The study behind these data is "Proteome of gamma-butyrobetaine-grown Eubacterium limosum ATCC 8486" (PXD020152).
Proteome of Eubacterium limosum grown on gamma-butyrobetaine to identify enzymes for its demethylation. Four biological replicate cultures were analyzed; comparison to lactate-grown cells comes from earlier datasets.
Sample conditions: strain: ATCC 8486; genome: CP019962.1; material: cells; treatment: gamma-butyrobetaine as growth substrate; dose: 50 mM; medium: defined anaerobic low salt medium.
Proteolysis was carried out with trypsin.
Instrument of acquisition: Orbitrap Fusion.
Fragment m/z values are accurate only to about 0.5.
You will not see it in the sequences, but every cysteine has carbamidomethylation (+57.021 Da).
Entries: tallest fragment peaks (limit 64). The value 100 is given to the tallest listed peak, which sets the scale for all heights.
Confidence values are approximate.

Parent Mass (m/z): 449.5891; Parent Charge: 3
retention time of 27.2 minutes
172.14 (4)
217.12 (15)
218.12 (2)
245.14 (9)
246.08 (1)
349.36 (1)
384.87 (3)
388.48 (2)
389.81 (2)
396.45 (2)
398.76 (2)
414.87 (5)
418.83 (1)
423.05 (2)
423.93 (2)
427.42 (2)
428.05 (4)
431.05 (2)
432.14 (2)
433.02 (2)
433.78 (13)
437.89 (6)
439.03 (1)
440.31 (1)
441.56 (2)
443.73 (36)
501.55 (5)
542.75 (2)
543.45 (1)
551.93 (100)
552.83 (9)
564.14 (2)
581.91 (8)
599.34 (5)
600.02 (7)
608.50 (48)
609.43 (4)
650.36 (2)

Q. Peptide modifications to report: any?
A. No reportable modification.

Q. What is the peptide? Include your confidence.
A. {"MLTTHLVLYQK": 0.99}

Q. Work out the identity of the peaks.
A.
mz,ion
650.36,y5+
501.55,y8++
551.93,y9++
608.50,y10++
245.14,b2+
398.76,b7++
217.12,a2+
443.73,precursor-H2O+++